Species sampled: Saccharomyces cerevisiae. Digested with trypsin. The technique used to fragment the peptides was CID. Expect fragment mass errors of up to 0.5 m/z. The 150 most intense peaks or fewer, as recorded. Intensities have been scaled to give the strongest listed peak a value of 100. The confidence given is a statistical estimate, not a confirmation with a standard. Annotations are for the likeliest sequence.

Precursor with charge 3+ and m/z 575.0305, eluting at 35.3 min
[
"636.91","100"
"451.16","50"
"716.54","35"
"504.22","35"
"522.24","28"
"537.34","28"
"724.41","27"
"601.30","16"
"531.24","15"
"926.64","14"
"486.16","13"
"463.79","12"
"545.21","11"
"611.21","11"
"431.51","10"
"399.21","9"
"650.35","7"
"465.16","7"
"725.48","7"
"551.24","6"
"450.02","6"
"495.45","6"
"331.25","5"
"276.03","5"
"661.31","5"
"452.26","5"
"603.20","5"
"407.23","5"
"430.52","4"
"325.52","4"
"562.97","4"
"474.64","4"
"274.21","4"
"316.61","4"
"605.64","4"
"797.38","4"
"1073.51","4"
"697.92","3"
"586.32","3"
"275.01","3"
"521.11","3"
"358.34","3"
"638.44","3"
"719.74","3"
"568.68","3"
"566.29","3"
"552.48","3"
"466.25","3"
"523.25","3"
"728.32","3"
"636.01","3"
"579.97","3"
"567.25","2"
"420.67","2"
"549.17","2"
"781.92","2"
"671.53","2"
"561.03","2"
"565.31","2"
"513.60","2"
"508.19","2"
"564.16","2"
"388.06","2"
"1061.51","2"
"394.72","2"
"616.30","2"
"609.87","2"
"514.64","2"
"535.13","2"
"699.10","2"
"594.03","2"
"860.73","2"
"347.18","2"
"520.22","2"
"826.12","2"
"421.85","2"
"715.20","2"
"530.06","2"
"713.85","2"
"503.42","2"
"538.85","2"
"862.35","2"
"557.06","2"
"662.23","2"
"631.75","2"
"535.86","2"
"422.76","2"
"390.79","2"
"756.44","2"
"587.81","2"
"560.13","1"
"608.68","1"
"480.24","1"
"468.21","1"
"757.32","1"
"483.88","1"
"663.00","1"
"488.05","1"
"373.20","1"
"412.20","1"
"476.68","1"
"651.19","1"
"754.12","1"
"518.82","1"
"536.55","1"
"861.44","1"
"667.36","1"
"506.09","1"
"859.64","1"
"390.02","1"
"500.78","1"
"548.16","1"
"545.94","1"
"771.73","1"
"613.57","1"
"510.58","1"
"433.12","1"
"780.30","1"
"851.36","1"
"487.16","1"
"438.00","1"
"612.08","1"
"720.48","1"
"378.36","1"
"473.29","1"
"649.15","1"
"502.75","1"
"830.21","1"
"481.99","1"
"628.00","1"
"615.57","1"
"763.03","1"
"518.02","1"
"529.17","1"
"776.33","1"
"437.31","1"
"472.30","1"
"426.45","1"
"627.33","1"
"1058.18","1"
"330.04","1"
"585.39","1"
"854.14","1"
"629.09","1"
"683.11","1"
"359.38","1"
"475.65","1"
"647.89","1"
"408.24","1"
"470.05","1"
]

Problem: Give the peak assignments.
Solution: {"399.21": "y4 2+", "451.16": "y1", "452.26": "y1 isotope", "463.79": "b6 2+", "486.16": "b2-H2O", "487.16": "b2-H2O isotope", "504.22": "b2 or y6 2+", "522.24": "y2", "523.25": "y2 isotope", "537.34": "b7 2+", "561.03": "y7 2+", "586.32": "b3-NH3", "601.30": "b8 2+", "603.20": "b3", "636.91": "b9 2+", "650.35": "y3", "651.19": "y3 isotope", "716.54": "b4", "797.38": "y4", "926.64": "b6", "1073.51": "b7"}

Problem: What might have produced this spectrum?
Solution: (+304.21)-QAVLPIFQAK(+304.21) (prob. 0.99)

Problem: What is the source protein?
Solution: NADP-dependent 3-hydroxy acid dehydrogenase (YMR226C, Q05016), residues 136 to 145.